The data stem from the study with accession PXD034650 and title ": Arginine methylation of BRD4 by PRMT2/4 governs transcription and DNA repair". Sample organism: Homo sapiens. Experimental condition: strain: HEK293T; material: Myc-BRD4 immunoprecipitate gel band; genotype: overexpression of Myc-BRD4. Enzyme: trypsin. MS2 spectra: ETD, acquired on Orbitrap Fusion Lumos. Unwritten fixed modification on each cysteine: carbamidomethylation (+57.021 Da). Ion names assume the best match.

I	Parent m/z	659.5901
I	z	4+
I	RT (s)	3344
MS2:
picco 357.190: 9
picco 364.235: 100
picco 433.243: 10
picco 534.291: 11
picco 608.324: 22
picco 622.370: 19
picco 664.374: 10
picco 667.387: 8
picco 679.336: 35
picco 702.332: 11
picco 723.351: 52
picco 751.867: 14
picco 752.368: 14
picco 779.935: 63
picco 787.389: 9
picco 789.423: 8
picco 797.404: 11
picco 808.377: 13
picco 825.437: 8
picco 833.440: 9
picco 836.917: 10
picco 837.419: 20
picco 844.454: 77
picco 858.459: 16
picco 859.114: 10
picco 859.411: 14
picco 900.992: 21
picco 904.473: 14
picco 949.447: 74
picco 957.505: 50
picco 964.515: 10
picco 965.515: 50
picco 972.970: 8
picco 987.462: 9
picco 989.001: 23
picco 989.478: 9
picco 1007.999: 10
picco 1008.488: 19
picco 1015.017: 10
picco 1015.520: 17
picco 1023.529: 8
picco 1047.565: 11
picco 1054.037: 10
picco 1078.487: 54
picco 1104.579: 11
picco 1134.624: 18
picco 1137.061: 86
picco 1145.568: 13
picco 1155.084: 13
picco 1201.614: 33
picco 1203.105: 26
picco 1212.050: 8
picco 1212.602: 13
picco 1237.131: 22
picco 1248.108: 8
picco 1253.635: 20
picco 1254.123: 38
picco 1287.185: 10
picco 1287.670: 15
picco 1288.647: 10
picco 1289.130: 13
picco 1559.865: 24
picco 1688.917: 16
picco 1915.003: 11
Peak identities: z6 622.370; z10 964.515; z12 1134.624; z16++ 779.935; z17++ 844.454; z19++ 957.505; z20++ 1015.017; z22++ 1137.061; c3 364.235; c5 608.324; c6 723.351; c8 949.447; c9 1078.487; c12++ 702.332; c13++ 751.867; c14++ 787.389; c15++ 836.917; c19++ 1007.999; c23++ 1203.105; c24++ 1253.635; z16+H 1559.865; z17+H 1688.917; z19+H 1915.003; c13++ 13C 752.368; c15++ 13C 837.419; z20++ 13C 1015.520
Candidates, best first:
#1 FAKM(+15.99)PDEPEEPVVAVSSPAVPPPTK	0.99
Modifications: oxidation on M4; Monoisotopic mass: 2634.3251 Da; Matched intensity: 60%; Organism: Homo sapiens; Stretches of unproven order: F1-K3, M4-P5, E7-P8, E10-V12, S16-A19, V20-P23